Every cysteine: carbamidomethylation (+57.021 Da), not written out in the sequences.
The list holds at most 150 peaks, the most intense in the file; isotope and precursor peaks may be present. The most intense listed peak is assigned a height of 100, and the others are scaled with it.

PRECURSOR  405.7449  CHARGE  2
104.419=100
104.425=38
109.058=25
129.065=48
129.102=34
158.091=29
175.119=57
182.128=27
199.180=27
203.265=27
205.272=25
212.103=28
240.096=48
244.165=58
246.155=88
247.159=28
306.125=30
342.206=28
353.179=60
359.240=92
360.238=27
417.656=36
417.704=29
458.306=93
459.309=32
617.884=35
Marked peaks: y1 +R (175.119), y2 +A (246.155), y3 +I (359.240), y4 +V (458.306), b2 +[-17.0265]-QQ (240.096), b3 +I (353.179), y1-NH3 (158.091), a2 (212.103), y2 isotope (247.159), y4 isotope (459.309)
Plausible peptides:
1) [-17.0265]-QQIVIAR (50%)
2) [-17.0265]-QQLVIAR (50%)
The sequence fits with Ile and with Leu.

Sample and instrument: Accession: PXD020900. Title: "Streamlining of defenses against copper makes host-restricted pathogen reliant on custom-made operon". Source species: Bordetella bronchiseptica. Recorded for this sample: material: cells; medium: Stainer-Scholte medium. Enzyme: trypsin. These spectra were measured on Q Exactive.